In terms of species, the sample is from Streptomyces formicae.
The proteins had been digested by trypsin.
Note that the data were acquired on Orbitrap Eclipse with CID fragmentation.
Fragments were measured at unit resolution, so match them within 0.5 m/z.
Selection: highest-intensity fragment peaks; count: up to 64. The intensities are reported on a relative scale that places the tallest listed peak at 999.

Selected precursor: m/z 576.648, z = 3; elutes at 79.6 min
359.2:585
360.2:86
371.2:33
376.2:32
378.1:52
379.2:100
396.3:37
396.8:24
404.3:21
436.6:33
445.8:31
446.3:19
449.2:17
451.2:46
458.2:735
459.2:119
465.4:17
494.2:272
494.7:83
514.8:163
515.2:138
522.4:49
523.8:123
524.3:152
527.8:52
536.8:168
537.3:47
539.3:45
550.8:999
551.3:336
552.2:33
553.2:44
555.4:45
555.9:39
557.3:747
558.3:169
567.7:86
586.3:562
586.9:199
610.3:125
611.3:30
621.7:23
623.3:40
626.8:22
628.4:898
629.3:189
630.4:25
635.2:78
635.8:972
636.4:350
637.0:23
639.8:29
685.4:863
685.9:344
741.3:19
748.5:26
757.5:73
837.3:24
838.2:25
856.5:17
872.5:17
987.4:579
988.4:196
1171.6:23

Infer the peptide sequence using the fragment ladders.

The neutral mass calculated from the precursor m/z 576.648 and charge 3+ is 1726.922 Da.

y ladder (C-terminus first), start = water + proton (19.018):
y? 359.2: +340.2 = a gap, left open
y? 458.2: +99.0 = V
y? 557.3: +99.1 = V
y? 628.4: +71.1 = A
y? 856.5: +228.1 = a gap, perhaps D + L/I, or E + V, or M + P, or N + N
Spacing between the final y ion and MH+: 871.4 = a gap, left open

The b series is read from the N-terminus and starts from a proton (1.007):
b1 376.2: +375.2 = A with the terminal +304.21
b3 610.3: +234.1 = a gap, perhaps A + Y, or F + S, or H + P, or M(+15.99) + S
b4 757.5: +147.2 = F
b5 872.5: +115.0 = D
b6 987.4: +114.9 = D
b8 1171.6: +184.2 = a gap, perhaps A + L/I, or P + S

Joining the ladders at b 987.4 and y 628.4: 113.1 = L/I

Partial sequence: (+304.21)-A<234.1>FDDLAVV<340.2>. L = Leu or Ile.

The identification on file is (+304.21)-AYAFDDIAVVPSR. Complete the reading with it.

234.1 = YA (calculated 234.100)
340.2 = PSR (calculated 340.186)
Its calculated mass is 1726.921 Da, and the precursor gives 1726.922.

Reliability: 0.99
Peak identities:
359.2,y3
458.2,y4
557.3,y5
628.4,y6
371.2,y7++
856.5,y8
376.2,b1
610.3,b3
757.5,b4
379.2,b4++
872.5,b5
987.4,b6
494.2,b6++
550.8,b7++
1171.6,b8
586.3,b8++
635.8,b9++
685.4,b10++
626.8,b9-H2O++
360.2,y3 isotope
459.2,y4 isotope
558.3,y5 isotope
629.3,y6 isotope
988.4,b6 isotope